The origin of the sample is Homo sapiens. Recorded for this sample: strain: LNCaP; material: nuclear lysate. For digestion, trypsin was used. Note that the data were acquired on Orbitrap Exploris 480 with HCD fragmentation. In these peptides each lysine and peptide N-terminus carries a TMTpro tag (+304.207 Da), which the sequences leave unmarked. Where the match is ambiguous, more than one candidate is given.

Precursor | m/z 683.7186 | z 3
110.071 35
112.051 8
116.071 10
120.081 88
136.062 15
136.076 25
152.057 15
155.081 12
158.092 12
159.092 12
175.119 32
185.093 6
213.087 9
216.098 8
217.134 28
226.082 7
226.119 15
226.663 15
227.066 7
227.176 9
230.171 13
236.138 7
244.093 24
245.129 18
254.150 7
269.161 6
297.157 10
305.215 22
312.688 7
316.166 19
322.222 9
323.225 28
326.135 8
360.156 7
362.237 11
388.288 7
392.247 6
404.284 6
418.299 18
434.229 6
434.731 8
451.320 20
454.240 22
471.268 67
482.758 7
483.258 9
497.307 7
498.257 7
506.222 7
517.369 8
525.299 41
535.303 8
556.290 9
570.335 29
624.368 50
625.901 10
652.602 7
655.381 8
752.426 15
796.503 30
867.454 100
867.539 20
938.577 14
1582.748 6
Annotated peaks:
* 867.454 = b5
* 120.081 = Imm-F
* 471.268 = y5
* 624.368 = b3
* 525.299 = b2
* 175.119 = y1
* 796.503 = y8
* 570.335 = y6
* 217.134 = internal PF-28
* 136.076 = Imm-Y
* 244.093 = internal QD
* 305.215 = whole tag
* 454.240 = y5-17
* 867.539 = y9
* 316.166 = internal PFA
* 245.129 = internal PF
* 226.119 = internal PGA
* 752.426 = b4
* 938.577 = y10
* 158.092 = y1-17
* 155.081 = internal PG
* 362.237 = b1
* 297.157 = internal PGAA
* 227.176 = internal LL
* 213.087 = internal DP
* 216.098 = internal QD-28
* 360.156 = internal DPF
* 497.307 = a2
* 506.222 = internal YVQD
* 254.150 = internal VPG
* 236.138 = y5^2
* 185.093 = internal DP-28
ID: GYVQDPFAALLVPGAAR
P(correct): 99%
Chemical formula: C89[13C]7H150N22[15N]2O25; Monoisotopic mass: 2048.1380 Da; Mass error: -1.9 ppm; Cleavages seen: 11 of 16; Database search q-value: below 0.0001; From protein: tRNA wybutosine-synthesizing protein 4 (LCMT2, O60294); Position in protein: 31-47; Measured neutral mass: 2048.134 Da